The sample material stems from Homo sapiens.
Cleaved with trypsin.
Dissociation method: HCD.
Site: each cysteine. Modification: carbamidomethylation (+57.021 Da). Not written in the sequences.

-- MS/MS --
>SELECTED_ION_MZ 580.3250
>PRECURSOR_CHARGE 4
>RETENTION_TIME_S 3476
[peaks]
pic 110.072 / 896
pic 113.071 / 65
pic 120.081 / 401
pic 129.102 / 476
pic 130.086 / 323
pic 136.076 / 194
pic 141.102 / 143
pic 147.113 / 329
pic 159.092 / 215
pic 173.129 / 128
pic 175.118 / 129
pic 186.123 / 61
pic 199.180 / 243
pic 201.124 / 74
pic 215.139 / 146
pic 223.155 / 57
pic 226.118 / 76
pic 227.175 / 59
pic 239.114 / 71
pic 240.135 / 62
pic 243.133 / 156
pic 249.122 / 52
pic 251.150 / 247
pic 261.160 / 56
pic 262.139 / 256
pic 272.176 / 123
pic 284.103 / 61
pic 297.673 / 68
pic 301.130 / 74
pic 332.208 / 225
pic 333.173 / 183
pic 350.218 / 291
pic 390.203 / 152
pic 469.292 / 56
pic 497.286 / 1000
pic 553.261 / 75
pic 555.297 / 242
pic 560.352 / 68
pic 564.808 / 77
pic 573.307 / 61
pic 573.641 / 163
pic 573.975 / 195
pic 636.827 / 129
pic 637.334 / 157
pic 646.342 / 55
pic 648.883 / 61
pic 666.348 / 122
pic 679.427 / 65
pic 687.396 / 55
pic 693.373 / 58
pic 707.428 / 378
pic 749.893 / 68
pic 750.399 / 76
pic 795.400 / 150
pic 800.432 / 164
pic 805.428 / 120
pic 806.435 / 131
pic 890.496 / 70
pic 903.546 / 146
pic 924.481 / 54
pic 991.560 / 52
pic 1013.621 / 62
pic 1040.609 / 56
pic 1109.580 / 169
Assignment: HLVFPLLEFLSVKEIYNEK
P(correct): 99%
Modifications: none
Formula: C112H172N24O29
Monoisotopic mass: 2317.2722 Da
Precursor mass error: -0.6 ppm
Share of listed intensity explained: 68%
Source protein: Eukaryotic translation initiation factor 3 subunit E (EIF3E, P60228)
Residues whose order the peaks leave open: H1-L2, E8-L10, V12-K13, N17-E18
Peak identities:
imm H	110.072
imm F	120.081
y1-H2O+	129.102
y1-NH3+	130.086
imm Y	136.076
y1+	147.113
LS-CO internal	173.129
LL-CO internal	199.180
LS internal	201.124
LE-CO internal	215.139
a2+	223.155
LL internal	227.175
LE internal	243.133
b2+	251.150
FL internal	261.160
b5++	297.673
b3-H2O+	332.208
b3+	350.218
y3+	390.203
a4+	469.292
b4+	497.286
y4+	553.261
y9++	555.297
b11++	648.883
y5+	666.348
a6+	679.427
b6+	707.428
y12++	749.893
y12++ M+1	750.399
y6+	795.400
y13++	806.435
y9+	1109.580